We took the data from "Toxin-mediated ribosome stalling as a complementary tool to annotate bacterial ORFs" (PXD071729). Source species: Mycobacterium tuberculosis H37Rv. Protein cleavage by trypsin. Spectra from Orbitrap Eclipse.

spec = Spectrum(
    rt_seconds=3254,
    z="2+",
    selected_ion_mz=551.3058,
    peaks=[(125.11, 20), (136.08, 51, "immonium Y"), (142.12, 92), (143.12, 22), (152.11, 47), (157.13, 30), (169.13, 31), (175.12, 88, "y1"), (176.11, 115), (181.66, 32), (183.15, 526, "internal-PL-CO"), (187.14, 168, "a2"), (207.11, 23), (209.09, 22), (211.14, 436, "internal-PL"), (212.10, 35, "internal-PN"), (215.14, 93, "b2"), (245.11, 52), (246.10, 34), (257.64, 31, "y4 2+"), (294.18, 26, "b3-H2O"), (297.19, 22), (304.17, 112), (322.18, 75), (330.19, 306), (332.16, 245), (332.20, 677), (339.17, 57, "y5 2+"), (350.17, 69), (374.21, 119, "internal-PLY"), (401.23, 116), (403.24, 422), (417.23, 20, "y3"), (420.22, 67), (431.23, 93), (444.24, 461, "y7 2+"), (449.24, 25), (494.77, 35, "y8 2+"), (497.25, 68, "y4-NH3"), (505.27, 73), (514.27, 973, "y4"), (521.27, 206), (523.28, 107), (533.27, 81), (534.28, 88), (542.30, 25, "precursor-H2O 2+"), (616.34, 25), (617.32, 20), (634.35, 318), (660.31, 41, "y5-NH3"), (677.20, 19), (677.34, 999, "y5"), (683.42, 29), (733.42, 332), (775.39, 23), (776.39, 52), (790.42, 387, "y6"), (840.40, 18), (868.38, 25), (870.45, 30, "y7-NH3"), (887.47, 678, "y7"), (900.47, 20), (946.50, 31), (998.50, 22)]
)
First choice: LTPLYPNQR (0.99)
Modified residues: none | Formula: C50H80N14O14 | Calculated monoisotopic mass: 1100.5978 Da | Bonds covered: 7 of 8 | Protein's organism: Mycobacterium tuberculosis | Observed mass: 1100.597 Da | Order taken from the database: N7-Q8